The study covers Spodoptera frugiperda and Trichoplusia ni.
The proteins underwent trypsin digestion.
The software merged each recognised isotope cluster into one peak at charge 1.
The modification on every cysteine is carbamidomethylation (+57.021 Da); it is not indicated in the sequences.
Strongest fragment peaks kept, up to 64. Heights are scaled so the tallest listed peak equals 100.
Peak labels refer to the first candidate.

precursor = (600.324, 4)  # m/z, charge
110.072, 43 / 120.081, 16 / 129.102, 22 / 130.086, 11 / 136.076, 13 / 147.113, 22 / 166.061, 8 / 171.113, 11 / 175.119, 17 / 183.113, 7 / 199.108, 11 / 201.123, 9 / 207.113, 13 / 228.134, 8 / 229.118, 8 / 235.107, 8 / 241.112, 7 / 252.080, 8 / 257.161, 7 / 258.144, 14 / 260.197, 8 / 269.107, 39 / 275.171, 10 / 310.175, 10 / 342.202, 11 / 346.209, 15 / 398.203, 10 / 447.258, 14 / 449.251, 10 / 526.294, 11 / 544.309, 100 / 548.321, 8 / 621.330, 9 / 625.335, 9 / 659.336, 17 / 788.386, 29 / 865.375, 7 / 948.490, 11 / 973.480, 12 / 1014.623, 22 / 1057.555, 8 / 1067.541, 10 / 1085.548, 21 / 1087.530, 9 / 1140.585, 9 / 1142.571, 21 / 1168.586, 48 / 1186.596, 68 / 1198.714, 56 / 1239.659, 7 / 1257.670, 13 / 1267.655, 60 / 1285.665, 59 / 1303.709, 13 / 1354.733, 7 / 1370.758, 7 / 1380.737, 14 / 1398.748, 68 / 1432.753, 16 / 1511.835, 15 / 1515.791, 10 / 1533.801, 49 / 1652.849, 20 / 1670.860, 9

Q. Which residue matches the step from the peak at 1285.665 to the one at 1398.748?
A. The gap amounts to 113.083; the matching residue is leucine or isoleucine (L/I) at residue mass 113.084.

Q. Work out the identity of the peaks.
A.
ion	m/z
y1 +K	147.113
y2 +Q	275.171
y3 +A	346.209
y4 +T	447.258
y5 +P	544.309
y6 +D	659.336
y7 +E	788.386
b2 +TP	199.108
b4 +LH	449.251
b5 +V	548.321
b10	948.490
b11 +H	1085.548
b12 +T	1186.596
b13 +V	1285.665
b14 +L	1398.748
b15 +L	1511.835
y1-H2O	129.102
y1-NH3	130.086
y2-H2O	257.161
y2-NH3	258.144
y5-H2O	526.294
b11-H2O	1067.541
b12-H2O	1168.586
b13-H2O	1267.655
b14-H2O	1380.737
a2	171.113
a11	1057.555
a13	1257.670
a14	1370.758
int(TV-H2O)	183.113
int(TV)	201.123
int(VE)	229.118
int(LVE)	342.202
int(PTAQ)	398.203
Imm-H	110.072

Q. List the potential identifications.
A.
- TPLHVSAGGQHTVLLVEDPTAQK [99%]

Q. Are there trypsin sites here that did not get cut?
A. Missed sites: 0.

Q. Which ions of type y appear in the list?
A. y1, y2, y3, y4, y5, y6 and y7.